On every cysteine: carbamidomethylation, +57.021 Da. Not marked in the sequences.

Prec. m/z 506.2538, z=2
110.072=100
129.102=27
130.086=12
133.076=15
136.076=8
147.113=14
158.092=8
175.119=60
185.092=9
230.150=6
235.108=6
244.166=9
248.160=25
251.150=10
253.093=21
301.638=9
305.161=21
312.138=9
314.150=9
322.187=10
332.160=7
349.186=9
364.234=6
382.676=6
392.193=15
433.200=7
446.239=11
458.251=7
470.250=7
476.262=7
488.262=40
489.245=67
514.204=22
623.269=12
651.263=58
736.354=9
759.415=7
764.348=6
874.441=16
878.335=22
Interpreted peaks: y1 = 147.113 | y2 = 248.160 | y6 = 759.415 | y7 = 874.441 | b2 = 253.093 | b4 = 514.204 | b5 = 651.263 | b6 = 764.348 | b6^2+ = 382.676 | b7^2+ = 433.200 | y1-18 = 129.102 | y1-17 = 130.086 | y2-18 = 230.150 | a5 = 623.269 | a6 = 736.354 | int(HL) = 251.150 | immonium H = 110.072
Top candidate: HDFNHLTK
Confidence: 98%
Could also be: nothing close
Modifications: none; Formula: C45H66N14O13; Calculated mass: 1010.4934 Da; Precursor mass error: -0.3 ppm; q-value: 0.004; Measured neutral mass: 1010.493 Da; Stretches of unproven order: F3-N4

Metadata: The biological material was derived from Xenopus laevis. Sample conditions: material: calvaria bone (frontoparietal); time: stage NF60 (metamorphic tadpole). Proteins were proteolysed with trypsin. The measurements were made on Q Exactive HF-X. Multiply charged fragments may be listed at their singly charged m/z, since the data were charge-deconvoluted.